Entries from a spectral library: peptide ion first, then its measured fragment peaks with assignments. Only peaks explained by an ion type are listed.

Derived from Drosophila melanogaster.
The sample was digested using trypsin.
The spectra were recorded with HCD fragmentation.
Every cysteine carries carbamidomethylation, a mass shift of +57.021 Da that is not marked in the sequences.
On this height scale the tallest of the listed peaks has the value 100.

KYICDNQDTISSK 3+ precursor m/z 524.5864
101.072(14) [Imm-Q]
129.103(100) [y1-H2O]
130.087(28) [y1-NH3]
133.044(16) [Imm-C(cam)]
136.076(21) [Imm-Y]
147.113(42) [y1]
216.135(11) [y2-H2O]
234.146(21) [y2]
292.167(11) [b2]
321.178(78) [y3]
387.241(12) [b3-H2O]
390.110(11) [internal-CDN]
405.251(43) [b3]
434.264(25) [y4]
535.311(49) [y5]
565.283(14) [b4]
650.336(51) [y6]
680.310(12) [b5]
761.374(12) [y7-NH3]
777.326(11) [b6-NH3]
794.357(13) [b6]
Match probability: 0.99